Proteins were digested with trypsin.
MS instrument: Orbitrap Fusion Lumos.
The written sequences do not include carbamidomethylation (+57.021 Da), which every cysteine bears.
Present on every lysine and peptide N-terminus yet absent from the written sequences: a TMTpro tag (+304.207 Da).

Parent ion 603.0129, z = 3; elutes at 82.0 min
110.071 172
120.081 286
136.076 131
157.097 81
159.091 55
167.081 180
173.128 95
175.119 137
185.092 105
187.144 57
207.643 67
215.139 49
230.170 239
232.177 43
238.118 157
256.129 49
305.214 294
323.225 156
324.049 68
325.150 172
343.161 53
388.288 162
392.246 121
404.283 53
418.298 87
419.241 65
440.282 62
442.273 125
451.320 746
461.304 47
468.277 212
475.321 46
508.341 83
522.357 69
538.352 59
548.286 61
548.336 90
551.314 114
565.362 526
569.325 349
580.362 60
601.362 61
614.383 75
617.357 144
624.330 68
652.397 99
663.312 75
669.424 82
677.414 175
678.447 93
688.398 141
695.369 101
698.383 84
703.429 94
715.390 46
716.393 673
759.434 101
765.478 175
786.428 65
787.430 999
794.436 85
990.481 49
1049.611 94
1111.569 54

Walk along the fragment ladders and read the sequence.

The precursor's neutral mass is 1806.017 Da, given m/z 603.0129 and charge 3+.

Take water plus a proton (19.018) as the start and read the y series from the C-terminus:
y1 451.320: +432.302 = K(+304.21)
y2 565.362: +114.042 = N
y3 678.447: +113.085 = L/I
y4 765.478: +87.031 = S
From the last y ion to the intact peptide (MH+): 1041.55 = a gap that this step does not resolve

Start at 1.007 (a proton) and follow the b series from the N-terminus:
b1 468.277: +467.270 = Y with the terminal +304.21
b2 569.325: +101.048 = T
b3 716.393: +147.068 = F
b4 787.430: +71.037 = A

Between the cleavages of b 787.430 and y 765.478, by the precursor mass: 255.12 = a gap that this step does not resolve

That gives YTFA<gap 255.12>SLNK; these steps do not settle the rest. L stands for leucine or isoleucine, which have the same mass.

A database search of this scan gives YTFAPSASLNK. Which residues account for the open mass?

- PSA: calculated 255.122, observed 255.12
Whole peptide: calculated 1806.017 Da, measured 1806.017.

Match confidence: 99%
Fragment annotation: imm(F) 120.081 | imm(Y) 136.076 | internal-PS-28 157.097 | internal-PS-18 167.081 | internal-PS 185.092 | internal-APS-18 238.118 | internal-APS 256.129 | intact tag 305.214 | internal-PSAS 343.161 | a1 440.282 | y1 451.320 | b1 468.277 | y2-17 548.336 | b2-18 551.314 | y2 565.362 | b2 569.325 | y3 678.447 | a3 688.398 | b3-18 698.383 | b3 716.393 | a4 759.434 | y4 765.478 | b4 787.430 | b8-18 1111.569